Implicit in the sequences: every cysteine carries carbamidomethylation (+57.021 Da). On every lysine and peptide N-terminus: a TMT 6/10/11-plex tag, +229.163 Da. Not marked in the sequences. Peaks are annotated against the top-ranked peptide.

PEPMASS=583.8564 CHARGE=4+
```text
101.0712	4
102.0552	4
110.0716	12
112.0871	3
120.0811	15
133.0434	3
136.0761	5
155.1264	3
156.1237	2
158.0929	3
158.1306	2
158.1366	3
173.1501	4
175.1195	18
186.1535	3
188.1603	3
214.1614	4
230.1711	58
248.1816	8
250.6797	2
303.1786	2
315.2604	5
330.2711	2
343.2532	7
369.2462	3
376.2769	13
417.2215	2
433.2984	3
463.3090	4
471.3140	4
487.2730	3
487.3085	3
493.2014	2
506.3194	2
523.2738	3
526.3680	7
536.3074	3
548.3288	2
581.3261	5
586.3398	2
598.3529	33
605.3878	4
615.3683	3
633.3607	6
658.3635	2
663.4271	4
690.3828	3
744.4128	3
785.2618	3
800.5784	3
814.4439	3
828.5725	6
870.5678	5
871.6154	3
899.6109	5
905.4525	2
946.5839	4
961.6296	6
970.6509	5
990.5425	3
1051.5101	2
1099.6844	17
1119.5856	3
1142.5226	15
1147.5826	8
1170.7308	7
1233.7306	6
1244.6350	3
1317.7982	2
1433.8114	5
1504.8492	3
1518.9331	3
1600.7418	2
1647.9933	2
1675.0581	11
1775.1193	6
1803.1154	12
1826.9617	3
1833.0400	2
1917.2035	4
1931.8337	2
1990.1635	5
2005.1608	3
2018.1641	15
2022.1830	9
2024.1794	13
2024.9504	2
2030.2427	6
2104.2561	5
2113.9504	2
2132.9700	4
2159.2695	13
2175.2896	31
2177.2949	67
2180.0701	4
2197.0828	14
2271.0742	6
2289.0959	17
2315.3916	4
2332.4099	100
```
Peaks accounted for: y1 (175.1195); y2 (303.1786); y3 (417.2215); y5 (658.3635); y8 (1233.7306); y10 (1433.8114); y11 (1504.8492); y13 (1990.1635); b1 (343.2532); b2 (471.3140); b3 (828.5725); b4 (899.6109); b5 (970.6509); b6 (1099.6844); b7 (1170.7308); b8 (1317.7982); b9 (1675.0581); b10 (1803.1154); b12 (2030.2427); y1-NH3 (158.0929); y11-NH3++ (744.4128); a1 (315.2604); a3 (800.5784); a4 (871.6154); a10 (1775.1193); precursor (2332.4099); immonium Q (101.0712); immonium E (102.0552); immonium R-NH3 (112.0871); immonium F (120.0811); intact tag (230.1711)
ID: LQKAAEAFKQLNQR (firm, 99%)
PTMs: only the fixed ones
Calculated monoisotopic mass: 2331.3995 Da
Precursor error: -1.3 ppm
Cleavages seen: 13 of 13
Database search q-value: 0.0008
Neutral mass: 2331.396 Da

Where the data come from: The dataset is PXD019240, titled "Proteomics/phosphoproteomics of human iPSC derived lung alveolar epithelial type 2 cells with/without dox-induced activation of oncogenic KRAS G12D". Taxonomy: Homo sapiens. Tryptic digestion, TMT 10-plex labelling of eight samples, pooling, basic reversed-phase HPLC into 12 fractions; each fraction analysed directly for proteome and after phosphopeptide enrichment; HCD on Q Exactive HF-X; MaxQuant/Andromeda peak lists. Conditions of this sample: strain: iPSC line with NKX2-1 GFP and SFTPC tdTomato reporters; material: iPSC-derived alveolar epithelial type 2 cells; genotype: doxycycline-inducible KRAS G12D in AAVS1; extract: whole proteome; tmt mix: doxycycline vs vehicle. Enzyme used for proteolysis: trypsin. What were the spectra measured on? Q Exactive HF-X. These are deconvoluted peaks, so an ion of higher charge, the precursor included, can appear at its 1+ m/z.